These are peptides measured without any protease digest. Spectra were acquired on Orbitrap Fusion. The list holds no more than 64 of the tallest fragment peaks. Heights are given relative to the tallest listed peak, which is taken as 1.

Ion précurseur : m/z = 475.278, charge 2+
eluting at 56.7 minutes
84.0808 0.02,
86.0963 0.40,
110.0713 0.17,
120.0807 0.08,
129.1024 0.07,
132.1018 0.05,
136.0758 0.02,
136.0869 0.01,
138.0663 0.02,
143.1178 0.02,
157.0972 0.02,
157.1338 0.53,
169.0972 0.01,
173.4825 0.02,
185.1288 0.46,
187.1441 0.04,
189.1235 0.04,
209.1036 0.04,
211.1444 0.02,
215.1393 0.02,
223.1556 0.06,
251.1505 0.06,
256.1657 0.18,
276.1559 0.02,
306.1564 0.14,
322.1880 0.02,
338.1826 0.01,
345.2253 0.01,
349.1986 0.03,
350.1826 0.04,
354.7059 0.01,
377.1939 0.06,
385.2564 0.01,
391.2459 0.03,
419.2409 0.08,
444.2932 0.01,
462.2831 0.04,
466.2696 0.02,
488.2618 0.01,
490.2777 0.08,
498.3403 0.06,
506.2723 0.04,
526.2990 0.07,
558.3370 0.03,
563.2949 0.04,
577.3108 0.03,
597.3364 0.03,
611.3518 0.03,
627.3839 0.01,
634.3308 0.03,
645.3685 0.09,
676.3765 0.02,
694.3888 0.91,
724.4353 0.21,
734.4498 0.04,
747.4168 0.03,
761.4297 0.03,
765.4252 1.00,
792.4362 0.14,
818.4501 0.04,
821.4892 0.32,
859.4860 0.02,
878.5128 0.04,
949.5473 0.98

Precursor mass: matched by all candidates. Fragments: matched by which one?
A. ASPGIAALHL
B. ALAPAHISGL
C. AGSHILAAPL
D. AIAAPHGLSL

Option B.

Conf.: very high
What each peak is: 86.0963 -> Imm-L/I | 110.0713 -> Imm-H | 132.1018 -> y1 | 157.1338 -> a2 | 169.0972 -> int AP | 185.1288 -> b2 | 189.1235 -> y2 | 209.1036 -> int AH | 223.1556 -> int HI-CO | 251.1505 -> int HI | 256.1657 -> b3 | 276.1559 -> y3 | 306.1564 -> int PAH | 322.1880 -> int AHI | 338.1826 -> int HIS | 377.1939 -> int APAH | 419.2409 -> int PAHI | 466.2696 -> precursor-H2O²⁺ | 506.2723 -> int PAHIS | 526.2990 -> y5 | 563.2949 -> int PAHISG | 597.3364 -> y6 | 676.3765 -> y7-H2O | 694.3888 -> y7 | 747.4168 -> y8-H2O | 761.4297 -> b8 | 765.4252 -> y8 | 818.4501 -> b9 | 878.5128 -> y9 | 949.5473 -> precursor